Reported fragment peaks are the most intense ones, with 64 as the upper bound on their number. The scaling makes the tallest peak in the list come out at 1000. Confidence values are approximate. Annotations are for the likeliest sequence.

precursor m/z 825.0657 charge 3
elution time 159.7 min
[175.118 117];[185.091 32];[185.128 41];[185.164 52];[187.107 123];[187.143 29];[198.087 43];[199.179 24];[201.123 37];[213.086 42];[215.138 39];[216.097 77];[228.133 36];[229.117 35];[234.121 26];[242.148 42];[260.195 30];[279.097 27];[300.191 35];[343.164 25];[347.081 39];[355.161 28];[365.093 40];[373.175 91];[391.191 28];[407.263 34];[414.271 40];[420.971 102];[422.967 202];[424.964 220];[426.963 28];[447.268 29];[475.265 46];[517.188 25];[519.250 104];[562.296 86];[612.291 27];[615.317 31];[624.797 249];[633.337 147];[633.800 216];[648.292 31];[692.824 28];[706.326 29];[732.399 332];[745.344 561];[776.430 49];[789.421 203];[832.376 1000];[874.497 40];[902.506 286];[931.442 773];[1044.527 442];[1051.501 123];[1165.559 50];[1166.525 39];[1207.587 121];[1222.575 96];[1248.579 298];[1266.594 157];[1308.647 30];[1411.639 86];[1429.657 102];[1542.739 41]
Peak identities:
175.12 → y(1) +R
391.19 → y(3) +SE
519.25 → y(4) +Q
648.29 → y(5) +E
745.34 → y(6) +P
373.18 → y(6) 2+
832.38 → y(7) +S
931.44 → y(8) +V
1044.53 → y(9) +L
1207.59 → y(10) +Y
1308.65 → y(11) +T
475.27 → b(4)
562.30 → b(5) +S
633.34 → b(6) +A
732.40 → b(7) +V
789.42 → b(8) +G
902.51 → b(9) +L
1051.50 → b(10) +C[+45.9877]
1266.59 → b(12) +NT
633.80 → b(12) 2+
1429.66 → b(13) +Y
1542.74 → b(14) +L
615.32 → b(6)-H2O
1248.58 → b(12)-H2O
624.80 → b(12)-H2O 2+
1411.64 → b(13)-H2O
706.33 → b(13)-H2O 2+
447.27 → a(4)
185.09 → int(SP)
187.11 → int(VS)
198.09 → int(NT-H2O)
216.10 → int(NT)
228.13 → int(AVG)
300.19 → int(LVS)
347.08 → int(C[+45.9877]NT-H2O)
355.16 → int(PEQ)
365.09 → int(C[+45.9877]NT)
ID: [-17.0265]-QLLHSAVGLC[+45.9877]NTYLVSPEQSER
Confidence in the match: almost certain
Chemical formula: C106H169N29O35S2; Monoisotopic mass: 2472.1777 Da; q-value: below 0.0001; Protein match: Bud site selection protein RAX1 (RAX1, Q08760); Protein positions: 179-200; Taxon: Saccharomyces cerevisiae; Precursor neutral mass: 2472.175 Da; Residues whose order the peaks leave open: Q1-H4, S20-E21

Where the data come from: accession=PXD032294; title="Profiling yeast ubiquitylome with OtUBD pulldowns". Sample organism: Saccharomyces cerevisiae. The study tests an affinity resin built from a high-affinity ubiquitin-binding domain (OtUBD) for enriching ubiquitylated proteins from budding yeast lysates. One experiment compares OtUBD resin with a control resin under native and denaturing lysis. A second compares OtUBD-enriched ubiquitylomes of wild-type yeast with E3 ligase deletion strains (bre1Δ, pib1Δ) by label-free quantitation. Recorded for this sample: material: whole cell lysate, affinity pulldown eluate; medium: YPD; time: mid-exponential phase. Digestion: trypsin. The instrument used was Q Exactive.